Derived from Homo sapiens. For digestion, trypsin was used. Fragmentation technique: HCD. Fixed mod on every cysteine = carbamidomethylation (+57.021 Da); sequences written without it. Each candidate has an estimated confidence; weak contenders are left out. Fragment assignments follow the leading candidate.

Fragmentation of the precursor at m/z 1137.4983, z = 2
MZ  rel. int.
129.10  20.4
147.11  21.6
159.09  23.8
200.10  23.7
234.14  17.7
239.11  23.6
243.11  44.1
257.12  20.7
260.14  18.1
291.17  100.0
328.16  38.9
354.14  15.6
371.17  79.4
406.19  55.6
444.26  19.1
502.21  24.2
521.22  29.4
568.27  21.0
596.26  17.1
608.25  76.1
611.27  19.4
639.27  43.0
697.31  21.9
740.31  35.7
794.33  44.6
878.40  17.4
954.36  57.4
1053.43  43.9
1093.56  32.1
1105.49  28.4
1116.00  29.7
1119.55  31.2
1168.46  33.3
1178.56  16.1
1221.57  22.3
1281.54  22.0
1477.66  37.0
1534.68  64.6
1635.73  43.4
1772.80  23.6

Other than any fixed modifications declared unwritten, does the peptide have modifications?
The answer is yes: carbamylation on the N-terminus.

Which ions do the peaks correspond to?
m/z 129.10: y(1)-H2O
m/z 147.11: y(1)
m/z 159.09: imm W
m/z 234.14: y(2)
m/z 239.11: internal-HT
m/z 243.11: b(2)
m/z 257.12: internal-QQ
m/z 291.17: y(3)
m/z 354.14: b(3)-NH3
m/z 371.17: b(3)
m/z 406.19: y(4)
m/z 502.21: b(4)
m/z 521.22: y(5)
m/z 608.25: y(6)
m/z 611.27: a(5)
m/z 639.27: b(5)
m/z 740.31: b(6)
m/z 794.33: y(7)
m/z 954.36: y(8)
m/z 1053.43: y(9)
m/z 1168.46: y(10)
m/z 1221.57: b(11)
m/z 1281.54: y(11)
m/z 1477.66: y(13)
m/z 1534.68: y(14)
m/z 1635.73: y(15)
m/z 1772.80: y(16)

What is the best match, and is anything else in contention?
[+43.0058]-AQQMHTGPVLDVCWSDDGSK, 99%

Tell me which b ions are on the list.
b2, b3, b4, b5, b6 and b11.